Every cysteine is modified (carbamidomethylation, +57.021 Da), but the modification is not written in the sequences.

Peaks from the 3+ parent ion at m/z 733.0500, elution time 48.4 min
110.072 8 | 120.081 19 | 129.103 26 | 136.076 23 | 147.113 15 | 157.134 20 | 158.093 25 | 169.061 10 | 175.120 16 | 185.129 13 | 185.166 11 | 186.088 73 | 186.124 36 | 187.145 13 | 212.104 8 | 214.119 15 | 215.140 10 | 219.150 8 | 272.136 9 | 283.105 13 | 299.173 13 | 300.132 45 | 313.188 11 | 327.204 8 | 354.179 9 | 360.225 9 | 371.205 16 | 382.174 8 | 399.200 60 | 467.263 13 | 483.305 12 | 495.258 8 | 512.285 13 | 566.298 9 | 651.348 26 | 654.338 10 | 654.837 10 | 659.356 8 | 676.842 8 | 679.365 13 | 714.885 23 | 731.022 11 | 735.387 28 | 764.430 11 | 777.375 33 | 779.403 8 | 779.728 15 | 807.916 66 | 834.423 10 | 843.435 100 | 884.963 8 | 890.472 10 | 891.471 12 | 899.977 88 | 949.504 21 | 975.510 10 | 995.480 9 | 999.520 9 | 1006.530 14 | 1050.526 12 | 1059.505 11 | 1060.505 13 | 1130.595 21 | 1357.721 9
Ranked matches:
* NANVIAGEAGGITQHIGAYNVK (0.99)
Formula: C95H153N29O31
Monoisotopic mass: 2196.1287 Da
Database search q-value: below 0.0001
Measured neutral mass: 2196.128 Da
Order not fixed by the main ion series: N1-A2, G10-I12, T13-H15, G17-Y19, N20-V21
Ions assigned: 110.07 (H immonium) | 129.10 (y(1)-H2O) | 136.08 (Y immonium) | 147.11 (y(1)) | 157.13 (IA-CO internal) | 158.09 (a(2)) | 169.06 (b(2)-NH3) | 185.13 (IA internal) | 186.09 (b(2)) | 186.12 (NV-CO internal) | 187.15 (IT-CO internal) | 214.12 (NV internal) | 215.14 (IT internal) | 272.14 (a(3)) | 283.11 (b(3)-NH3) | 299.17 (AGGI internal) | 300.13 (b(3)) | 327.20 (NVI internal) | 360.23 (y(3)) | 371.21 (a(4)) | 382.17 (b(4)-NH3) | 399.20 (b(4)) | 495.26 (b(5)-NH3) | 512.29 (b(5)) | 566.30 (b(6)-NH3) | 651.35 (y(6)) | 679.37 (y(13)(2+)) | 714.89 (y(14)(2+)) | 764.43 (y(7)) | 779.40 (y(15)(2+)) | 807.92 (y(16)(2+)) | 834.42 (y(17)-H2O(2+)) | 843.44 (y(17)(2+)) | 891.47 (y(18)-NH3(2+)) | 899.98 (y(18)(2+)) | 949.50 (y(19)(2+)) | 1006.53 (y(20)(2+)) | 1050.53 (b(12)-NH3) | 1130.60 (y(10)) | 1357.72 (y(13))

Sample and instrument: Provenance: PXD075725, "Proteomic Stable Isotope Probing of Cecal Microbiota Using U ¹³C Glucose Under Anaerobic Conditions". Recorded for this sample: organism: mouse cecal microbiota; treatment: 100% U-13C glucose labelling; medium: deoxygenated M9 medium with 0.3 g/L sodium thioglycolate; setting: anaerobic incubation. Peptides were generated by digestion with trypsin. The instrument was Orbitrap Fusion Lumos, and the fragmentation method was HCD.